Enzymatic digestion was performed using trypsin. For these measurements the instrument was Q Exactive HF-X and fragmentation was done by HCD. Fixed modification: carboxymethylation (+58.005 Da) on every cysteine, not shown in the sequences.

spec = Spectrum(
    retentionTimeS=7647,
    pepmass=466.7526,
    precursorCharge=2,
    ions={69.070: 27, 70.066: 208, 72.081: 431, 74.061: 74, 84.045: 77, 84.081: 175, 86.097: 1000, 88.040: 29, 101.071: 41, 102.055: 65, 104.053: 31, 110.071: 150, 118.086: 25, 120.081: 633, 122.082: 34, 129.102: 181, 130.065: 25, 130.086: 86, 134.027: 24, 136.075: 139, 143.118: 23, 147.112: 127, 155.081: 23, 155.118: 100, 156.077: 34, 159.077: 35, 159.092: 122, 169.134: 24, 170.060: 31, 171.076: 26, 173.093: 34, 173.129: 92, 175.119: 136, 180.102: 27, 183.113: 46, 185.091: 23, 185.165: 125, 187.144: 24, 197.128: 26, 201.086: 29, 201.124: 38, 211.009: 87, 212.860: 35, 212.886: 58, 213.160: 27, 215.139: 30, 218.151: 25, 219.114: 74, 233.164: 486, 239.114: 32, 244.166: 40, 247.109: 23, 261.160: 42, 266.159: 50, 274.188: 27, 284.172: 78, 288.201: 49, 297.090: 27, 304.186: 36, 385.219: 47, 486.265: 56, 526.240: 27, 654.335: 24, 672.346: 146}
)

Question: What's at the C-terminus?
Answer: K = lysine.

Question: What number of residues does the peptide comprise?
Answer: Its length is 7 residues.

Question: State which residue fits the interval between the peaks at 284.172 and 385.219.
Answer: Spacing 101.047 -> threonine (T), residue mass 101.048.

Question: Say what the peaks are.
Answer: 74.06 [imm T]; 84.08 [imm K-NH3]; 86.10 [imm L/I]; 110.07 [imm H]; 120.08 [imm F]; 129.10 [y(1)-H2O]; 130.09 [y(1)-NH3]; 147.11 [y(1)]; 159.09 [imm W]; 233.16 [a(2)]; 239.11 [internal-TH]; 261.16 [b(2)]; 266.16 [y(2)-H2O]; 284.17 [y(2)]; 385.22 [y(3)]; 486.27 [y(4)]; 526.24 [internal-WTTH]; 654.34 [y(5)-H2O]; 672.35 [y(5)]

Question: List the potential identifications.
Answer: FIWTTHK, 99%

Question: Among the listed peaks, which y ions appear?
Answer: y1, y2, y3, y4 and y5.